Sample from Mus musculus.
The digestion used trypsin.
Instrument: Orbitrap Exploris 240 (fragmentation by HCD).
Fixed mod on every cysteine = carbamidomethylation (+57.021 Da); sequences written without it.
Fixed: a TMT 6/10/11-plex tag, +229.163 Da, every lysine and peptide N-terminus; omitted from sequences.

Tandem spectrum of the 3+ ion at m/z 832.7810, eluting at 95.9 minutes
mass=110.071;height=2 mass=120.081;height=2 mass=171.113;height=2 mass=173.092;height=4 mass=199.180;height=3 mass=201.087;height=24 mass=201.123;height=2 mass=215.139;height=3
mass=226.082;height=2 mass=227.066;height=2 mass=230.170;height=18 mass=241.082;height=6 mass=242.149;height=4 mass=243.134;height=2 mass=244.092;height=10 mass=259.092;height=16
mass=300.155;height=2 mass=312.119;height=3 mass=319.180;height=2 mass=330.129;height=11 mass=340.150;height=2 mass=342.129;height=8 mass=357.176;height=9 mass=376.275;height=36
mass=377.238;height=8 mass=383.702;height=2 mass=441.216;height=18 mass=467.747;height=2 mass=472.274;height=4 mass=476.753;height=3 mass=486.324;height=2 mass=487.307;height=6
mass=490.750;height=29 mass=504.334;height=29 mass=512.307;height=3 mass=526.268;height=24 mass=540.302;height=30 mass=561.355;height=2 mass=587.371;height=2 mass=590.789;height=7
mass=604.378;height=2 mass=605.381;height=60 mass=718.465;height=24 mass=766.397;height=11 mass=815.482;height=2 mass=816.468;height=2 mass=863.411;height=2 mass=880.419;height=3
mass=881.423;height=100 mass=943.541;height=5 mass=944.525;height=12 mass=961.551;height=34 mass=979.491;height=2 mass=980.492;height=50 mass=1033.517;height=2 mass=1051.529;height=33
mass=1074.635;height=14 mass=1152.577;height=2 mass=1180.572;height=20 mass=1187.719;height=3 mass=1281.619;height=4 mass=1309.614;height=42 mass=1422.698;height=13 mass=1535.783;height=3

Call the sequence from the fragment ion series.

The precursor sits at m/z 832.7810 with charge 3+, so the neutral mass is 2495.321 Da.

The y series goes from the C-terminus, and its starting value is water plus a proton (19.018):
y1 376.275: +357.257 = K(+229.16)
y2 504.334: +128.059 = Q
y3 605.381: +101.047 = T
y4 718.465: +113.084 = L/I
y6 961.551: +243.086 = a mass that would fit D + Q, or E + N, or G + W
y7 1074.635: +113.084 = L/I
y8 1187.719: +113.084 = L/I
MH+ exceeds the last y ion by 1308.61, corresponding to an unread stretch

b ladder (N-terminus first), start = proton (1.007):
b1 377.238: +376.231 = F with the terminal +229.16
b2 540.302: +163.064 = Y
b4 766.397: +226.095 = a mass that would fit E + P
b5 881.423: +115.026 = D
b6 980.492: +99.069 = V
b7 1051.529: +71.037 = A
b8 1180.572: +129.043 = E
b9 1309.614: +129.042 = E
b10 1422.698: +113.084 = L/I
b11 1535.783: +113.085 = L/I

That gives FY[gap 226.095]DVAEELL[gap 243.086]LTQK; these steps do not settle the rest. Leu and Ile weigh the same, so both are written L.

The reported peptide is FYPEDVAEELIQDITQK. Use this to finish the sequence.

PE accounts for the 226.095 gap (calc. 226.095).
QD accounts for the 243.086 gap (calc. 243.086).
Total: 2495.320 Da calculated, 2495.321 Da from the precursor.

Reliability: 99%
Fragment matches: y1 +K 376.28 | y2 +Q 504.33 | y3 +T 605.38 | y4 +I 718.47 | y6 +QD 961.55 | y7 +I 1074.64 | y8 +L 1187.72 | b1 +F 377.24 | b2 +Y 540.30 | b4 +PE 766.40 | b5 +D 881.42 | b6 +V 980.49 | b7 +A 1051.53 | b8 +E 1180.57 | b9 +E 1309.61 | b10 +L 1422.70 | b11 +I 1535.78 | y2-H2O 486.32 | y2-NH3 487.31 | y3-H2O 587.37 | y5-H2O 815.48 | y5-NH3 816.47 | y6-H2O 943.54 | y6-NH3 944.53 | y6-H2O²⁺ 472.27 | b5-H2O 863.41 | b7-H2O 1033.52 | a2 512.31 | a8 1152.58 | a9 1281.62 | VA internal 171.11 | AE-CO internal 173.09 | AE internal 201.09 | IT internal 215.14 | EE-H2O internal 241.08 | IQ internal 242.15 | EL internal 243.13 | QD internal 244.09 | EE internal 259.09 | VAE internal 300.16 | AEE-H2O internal 312.12 | AEE internal 330.13 | PED internal 342.13 | IQD internal 357.18 | Imm-F 120.08 | tag ion 230.17